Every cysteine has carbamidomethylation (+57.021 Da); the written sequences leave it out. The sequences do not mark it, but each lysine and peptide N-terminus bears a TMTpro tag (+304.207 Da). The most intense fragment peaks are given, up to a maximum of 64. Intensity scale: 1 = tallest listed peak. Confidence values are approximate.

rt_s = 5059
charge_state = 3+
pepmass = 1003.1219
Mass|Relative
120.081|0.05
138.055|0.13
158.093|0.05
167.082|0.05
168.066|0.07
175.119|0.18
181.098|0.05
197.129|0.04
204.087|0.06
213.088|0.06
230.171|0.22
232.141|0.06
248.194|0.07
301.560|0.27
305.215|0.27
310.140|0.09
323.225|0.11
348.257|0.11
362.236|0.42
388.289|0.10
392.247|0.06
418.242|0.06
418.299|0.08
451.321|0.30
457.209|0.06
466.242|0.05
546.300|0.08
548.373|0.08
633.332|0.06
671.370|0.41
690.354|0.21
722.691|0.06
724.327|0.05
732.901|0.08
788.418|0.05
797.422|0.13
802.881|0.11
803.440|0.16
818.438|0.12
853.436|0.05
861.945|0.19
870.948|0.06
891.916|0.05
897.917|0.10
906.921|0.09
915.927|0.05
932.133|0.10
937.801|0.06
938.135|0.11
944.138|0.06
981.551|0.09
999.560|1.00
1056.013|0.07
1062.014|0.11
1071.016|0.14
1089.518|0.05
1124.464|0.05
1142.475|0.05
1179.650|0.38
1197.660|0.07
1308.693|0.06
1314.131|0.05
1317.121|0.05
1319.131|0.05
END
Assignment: GPPDFS[+79.9663]SDEEREPT[+79.9663]PVLGSGASVGR (55%); GPPDFSS[+79.9663]DEEREPT[+79.9663]PVLGSGASVGR (45%)
Precursor neutral mass: 3006.344 Da
Ion assignments, taking the likeliest candidate: 999.560 y11, 362.236 b1, 671.370 b4, 1179.650 y13-H3PO4, 305.215 whole tag, 690.354 y8, 861.945 y17-H3PO4(2+), 175.119 y1, 803.440 y9, 797.422 y16-H3PO4(2+), 818.438 b5, 310.140 int(PPD), 981.551 y11-H2O, 732.901 y15-H3PO4(2+), 546.300 y6, 633.332 y7, 457.209 int(PPDF), 1308.693 y14-H3PO4, 232.141 y2, 418.242 y4, 213.088 int(PD), 158.093 y1-NH3, 120.081 imm F, 1089.518 b8-H3PO4, 197.129 int(PV)

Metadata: The sample comes from Mus musculus. Conditions of this sample: material: brain. Proteins were cut into peptides with trypsin. Instrument: Q Exactive HF; fragmentation: HCD.